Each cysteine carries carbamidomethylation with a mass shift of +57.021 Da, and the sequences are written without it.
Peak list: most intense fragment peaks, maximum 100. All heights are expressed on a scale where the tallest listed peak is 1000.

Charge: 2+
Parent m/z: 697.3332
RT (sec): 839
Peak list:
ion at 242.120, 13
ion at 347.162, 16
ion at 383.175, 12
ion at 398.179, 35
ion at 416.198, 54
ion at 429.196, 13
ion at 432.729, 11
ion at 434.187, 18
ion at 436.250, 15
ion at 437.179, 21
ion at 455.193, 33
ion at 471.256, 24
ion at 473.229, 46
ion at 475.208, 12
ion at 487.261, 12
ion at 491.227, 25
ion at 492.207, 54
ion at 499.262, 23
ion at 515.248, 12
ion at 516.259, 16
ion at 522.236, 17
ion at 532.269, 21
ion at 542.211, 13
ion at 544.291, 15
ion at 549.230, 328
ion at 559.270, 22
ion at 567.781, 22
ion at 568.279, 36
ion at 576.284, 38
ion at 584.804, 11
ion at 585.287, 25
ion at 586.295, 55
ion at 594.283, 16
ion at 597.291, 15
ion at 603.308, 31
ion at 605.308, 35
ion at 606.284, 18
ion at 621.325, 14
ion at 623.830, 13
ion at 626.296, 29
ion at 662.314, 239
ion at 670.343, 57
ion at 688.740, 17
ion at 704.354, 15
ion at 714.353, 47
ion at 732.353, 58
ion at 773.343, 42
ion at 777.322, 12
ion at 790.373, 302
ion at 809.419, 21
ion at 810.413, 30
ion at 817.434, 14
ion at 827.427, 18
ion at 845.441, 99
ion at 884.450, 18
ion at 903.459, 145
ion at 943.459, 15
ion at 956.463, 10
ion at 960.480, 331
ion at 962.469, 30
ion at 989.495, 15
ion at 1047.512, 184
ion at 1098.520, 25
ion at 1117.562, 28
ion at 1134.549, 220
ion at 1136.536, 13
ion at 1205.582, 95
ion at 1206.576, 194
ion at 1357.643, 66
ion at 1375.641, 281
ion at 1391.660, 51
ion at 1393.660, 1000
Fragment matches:
  347.162 b4
  434.187 b5
  492.207 y4
  549.230 y5
  567.781 y11^2
  662.314 y6
  732.353 b8
  773.343 y7-NH3
  790.373 y7
  827.427 b9-H2O
  845.441 b9
  884.450 b10-H2O
  903.459 y8
  943.459 y9-NH3
  960.480 y9
  989.495 b11
  1047.512 y10
  1134.549 y11
  1205.582 y12
  1393.660 prec
Putative peptide: STASSGLQLGSDDR
P(correct): 99%
Modifications: none
Monoisotopic mass: 1392.6481 Da
Precursor mass error: +2.7 ppm
Matched intensity: 65%
Backbone bonds with an ion: 10 of 13
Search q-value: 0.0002
Residues whose order the peaks leave open: S1-T2, D12-R14

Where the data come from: Sample species: Phytophthora nicotianae. Conditions of this sample: material: zoospore flagella membrane fraction; time: zoospore stage; medium: V8 liquid medium, then 2% water agar for 7 days, zoospores released in water; extract: membrane-enriched (Mem-PER), SDS-PAGE gel band in-gel tryptic digest. Digestion: trypsin. The instrument was timsTOF Pro.